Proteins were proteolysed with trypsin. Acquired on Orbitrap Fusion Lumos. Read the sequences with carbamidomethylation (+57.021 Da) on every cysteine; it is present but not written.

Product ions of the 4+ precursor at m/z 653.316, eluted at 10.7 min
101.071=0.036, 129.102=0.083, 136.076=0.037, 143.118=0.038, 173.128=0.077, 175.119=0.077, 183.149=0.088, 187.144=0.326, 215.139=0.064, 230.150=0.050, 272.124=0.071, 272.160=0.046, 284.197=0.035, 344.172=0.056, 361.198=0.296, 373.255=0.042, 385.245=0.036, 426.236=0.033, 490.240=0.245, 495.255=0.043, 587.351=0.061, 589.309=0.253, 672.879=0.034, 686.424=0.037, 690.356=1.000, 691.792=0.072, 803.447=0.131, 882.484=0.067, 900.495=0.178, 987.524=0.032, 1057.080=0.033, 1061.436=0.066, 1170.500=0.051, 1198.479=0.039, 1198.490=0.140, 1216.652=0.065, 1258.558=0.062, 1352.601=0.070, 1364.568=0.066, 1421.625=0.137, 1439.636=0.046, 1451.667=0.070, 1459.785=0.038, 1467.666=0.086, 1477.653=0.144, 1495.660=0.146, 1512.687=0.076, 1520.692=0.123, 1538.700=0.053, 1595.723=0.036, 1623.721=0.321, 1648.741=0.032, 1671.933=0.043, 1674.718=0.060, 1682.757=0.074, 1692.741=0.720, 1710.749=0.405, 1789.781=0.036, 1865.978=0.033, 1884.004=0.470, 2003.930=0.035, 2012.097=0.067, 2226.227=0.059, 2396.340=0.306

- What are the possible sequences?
  GDVYTCHVEHPSLQSPITVEWR (firm)

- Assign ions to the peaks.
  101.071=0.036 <imm(Q)>, 129.102=0.083 <unassigned>, 136.076=0.037 <imm(Y)>, 143.118=0.038 <unassigned>, 173.128=0.077 <unassigned>, 175.119=0.077 <y1>, 183.149=0.088 <unassigned>, 187.144=0.326 <int IT-CO>, 215.139=0.064 <int IT>, 230.150=0.050 <unassigned>, 272.124=0.071 <b3>, 272.160=0.046 <unassigned>, 284.197=0.035 <unassigned>, 344.172=0.056 <y2-NH3>, 361.198=0.296 <y2>, 373.255=0.042 <unassigned>, 385.245=0.036 <unassigned>, 426.236=0.033 <int PSLQ>, 490.240=0.245 <y3>, 495.255=0.043 <unassigned>, 587.351=0.061 <unassigned>, 589.309=0.253 <y4>, 672.879=0.034 <unassigned>, 686.424=0.037 <unassigned>, 690.356=1.000 <y5>, 691.792=0.072 <b12 2+>, 803.447=0.131 <y6>, 882.484=0.067 <y7-H2O>, 900.495=0.178 <y7>, 987.524=0.032 <y8>, 1057.080=0.033 <unassigned>, 1061.436=0.066 <b9>, 1170.500=0.051 <a10>, 1198.479=0.039 <unassigned>, 1198.490=0.140 <b10>, 1216.652=0.065 <unassigned>, 1258.558=0.062 <unassigned>, 1352.601=0.070 <unassigned>, 1364.568=0.066 <b12-H2O>, 1421.625=0.137 <unassigned>, 1439.636=0.046 <unassigned>, 1451.667=0.070 <unassigned>, 1459.785=0.038 <unassigned>, 1467.666=0.086 <a13>, 1477.653=0.144 <b13-H2O>, 1495.660=0.146 <b13>, 1512.687=0.076 <unassigned>, 1520.692=0.123 <unassigned>, 1538.700=0.053 <unassigned>, 1595.723=0.036 <a14>, 1623.721=0.321 <b14>, 1648.741=0.032 <unassigned>, 1671.933=0.043 <unassigned>, 1674.718=0.060 <unassigned>, 1682.757=0.074 <a15>, 1692.741=0.720 <b15-H2O>, 1710.749=0.405 <b15>, 1789.781=0.036 <b16-H2O>, 1865.978=0.033 <unassigned>, 1884.004=0.470 <unassigned>, 2003.930=0.035 <b18-H2O>, 2012.097=0.067 <unassigned>, 2226.227=0.059 <unassigned>, 2396.340=0.306 <unassigned>